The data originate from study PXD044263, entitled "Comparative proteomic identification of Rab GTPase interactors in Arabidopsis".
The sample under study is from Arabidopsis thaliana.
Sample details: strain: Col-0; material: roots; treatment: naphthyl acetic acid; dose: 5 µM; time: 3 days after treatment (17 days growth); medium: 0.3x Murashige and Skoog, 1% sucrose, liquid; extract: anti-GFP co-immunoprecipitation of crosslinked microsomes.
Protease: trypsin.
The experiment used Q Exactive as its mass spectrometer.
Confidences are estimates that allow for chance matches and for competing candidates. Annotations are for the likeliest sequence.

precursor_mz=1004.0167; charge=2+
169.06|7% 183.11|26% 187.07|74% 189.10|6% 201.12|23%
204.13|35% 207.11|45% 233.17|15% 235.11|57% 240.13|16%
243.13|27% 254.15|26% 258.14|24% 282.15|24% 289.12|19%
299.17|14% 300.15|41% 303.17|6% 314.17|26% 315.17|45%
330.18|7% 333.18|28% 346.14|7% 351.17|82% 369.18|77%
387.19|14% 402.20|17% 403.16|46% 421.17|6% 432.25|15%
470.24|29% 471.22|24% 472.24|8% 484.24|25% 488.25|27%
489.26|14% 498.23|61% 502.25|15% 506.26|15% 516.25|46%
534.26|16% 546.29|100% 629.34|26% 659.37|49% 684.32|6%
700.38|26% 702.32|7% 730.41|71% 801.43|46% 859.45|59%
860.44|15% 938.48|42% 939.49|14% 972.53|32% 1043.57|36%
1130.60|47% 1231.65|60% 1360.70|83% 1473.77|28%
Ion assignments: 333.18 (y(2)); 432.25 (y(3)); 546.29 (y(4)); 659.37 (y(5)); 730.41 (y(6)); 859.45 (y(7)); 972.53 (y(8)); 1043.57 (y(9)); 1130.60 (y(10)); 1231.65 (y(11)); 1360.70 (y(12)); 1473.77 (y(13)); 939.49 (y(17)++); 187.07 (b(2)); 300.15 (b(3)); 387.19 (b(4)); 534.26 (b(5)); 315.17 (y(2)-H2O); 169.06 (b(2)-H2O); 282.15 (b(3)-H2O); 369.18 (b(4)-H2O); 516.25 (b(5)-H2O); 629.34 (b(6)-H2O); 506.26 (a(5)); 183.11 (int(LS-H2O)); 201.12 (int(LS)); 207.11 (int(SF-CO)); 235.11 (int(SF)); 240.13 (int(GLS-H2O)); 243.13 (int(IE)); 258.14 (int(GLS)); 299.17 (int(ALN)); 314.17 (int(ALE))
Proposed peptide: EGLSFIETSALEALNVE[Carbamidomethyl]K, 45% / EGLSFIETSALEALNVEK[Carbamidomethyl], 30%
Precursor neutral mass: 2006.019 Da